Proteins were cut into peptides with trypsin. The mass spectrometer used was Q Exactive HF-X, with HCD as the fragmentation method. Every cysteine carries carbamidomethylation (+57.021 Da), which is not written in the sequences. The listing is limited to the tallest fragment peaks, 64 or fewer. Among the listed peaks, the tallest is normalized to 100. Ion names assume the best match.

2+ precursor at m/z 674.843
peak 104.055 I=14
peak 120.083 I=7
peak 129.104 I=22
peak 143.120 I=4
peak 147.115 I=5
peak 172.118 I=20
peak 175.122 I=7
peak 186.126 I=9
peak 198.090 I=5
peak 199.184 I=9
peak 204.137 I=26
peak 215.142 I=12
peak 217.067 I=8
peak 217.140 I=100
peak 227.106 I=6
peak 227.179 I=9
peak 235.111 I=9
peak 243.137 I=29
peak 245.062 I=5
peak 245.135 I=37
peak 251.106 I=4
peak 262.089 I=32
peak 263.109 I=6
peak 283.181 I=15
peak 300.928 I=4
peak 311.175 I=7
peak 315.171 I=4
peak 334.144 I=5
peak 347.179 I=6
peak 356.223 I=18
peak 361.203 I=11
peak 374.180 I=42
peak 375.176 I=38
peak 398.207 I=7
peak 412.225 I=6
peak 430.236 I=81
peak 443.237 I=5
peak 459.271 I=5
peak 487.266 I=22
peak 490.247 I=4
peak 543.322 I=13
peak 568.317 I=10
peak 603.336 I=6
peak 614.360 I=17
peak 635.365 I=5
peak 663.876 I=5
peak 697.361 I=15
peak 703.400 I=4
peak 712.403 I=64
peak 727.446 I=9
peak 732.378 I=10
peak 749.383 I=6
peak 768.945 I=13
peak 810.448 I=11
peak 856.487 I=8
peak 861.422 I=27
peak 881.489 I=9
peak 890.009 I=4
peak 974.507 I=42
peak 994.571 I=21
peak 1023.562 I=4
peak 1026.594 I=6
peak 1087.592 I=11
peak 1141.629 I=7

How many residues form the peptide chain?
10 residues in total.

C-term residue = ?
Arginine [R].

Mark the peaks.
104.055: imm(M); 175.122: y1; 198.090: b2-CH4SO; 245.062: b2-NH3; 262.089: b2; 311.175: b3-CH4SO; 347.179: a3; 356.223: internal-IIE; 361.203: y2; 375.176: b3; 490.247: y3; 603.336: y4; 732.378: y5; 861.422: y6; 974.507: y7; 1087.592: y8

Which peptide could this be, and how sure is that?
M(+15.99)NIIEELEWR
Certainty: firm, 99%
Probable second peptide in the scan: MIELLPGKDGLEIALPEGK, charge 3, m/z 675.05; its peaks: 147.115: y1; 204.137: y2; 245.135: b2; 374.180: b3; 430.236: y4; 487.266: b4; 543.322: y5; 614.360: y6; 727.446: y7; 856.487: y8; 1026.594: y10; 1141.629: y11